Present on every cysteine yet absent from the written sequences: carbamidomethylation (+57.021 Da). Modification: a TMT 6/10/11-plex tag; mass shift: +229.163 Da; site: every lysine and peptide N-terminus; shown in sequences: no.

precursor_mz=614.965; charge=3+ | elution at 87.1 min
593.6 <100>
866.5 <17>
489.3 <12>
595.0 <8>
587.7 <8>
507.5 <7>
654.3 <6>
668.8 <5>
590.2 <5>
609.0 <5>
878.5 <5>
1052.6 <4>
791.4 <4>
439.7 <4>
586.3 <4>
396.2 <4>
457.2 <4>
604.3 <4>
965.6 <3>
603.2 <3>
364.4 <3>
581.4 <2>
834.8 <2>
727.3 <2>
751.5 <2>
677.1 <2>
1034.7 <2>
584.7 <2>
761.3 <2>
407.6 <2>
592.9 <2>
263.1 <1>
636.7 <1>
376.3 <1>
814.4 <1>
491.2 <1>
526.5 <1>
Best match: CTIFDVSHM[Oxidation]GQFR [99%]
Modified residues: oxidation on M9; Share of listed intensity explained: 37%; Cleavages seen: 7 of 12; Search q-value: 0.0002
Annotation: {"y6^2": 396.2, "y7^2": 439.7, "y8^2 or y4-18": 489.3, "y4": 507.5, "b8^2": 595.0, "b3": 604.3, "precursor-18^3": 609.0, "y5": 654.3, "b9^2": 668.8, "b4": 751.5, "y6": 791.4, "b5": 866.5, "y7": 878.5, "b6": 965.6, "b7": 1052.6}

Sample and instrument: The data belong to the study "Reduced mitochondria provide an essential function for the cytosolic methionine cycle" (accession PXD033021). The sample analysed here came from Paratrimastix pyriformis. Sample details: material: cells; tmt channels: differential centrifugation subcellular fractions (LOPIT). The protease used was trypsin. MS instrument: Orbitrap Fusion | fragmentation: CID. Fragments were measured at unit resolution, so match them within 0.5 m/z.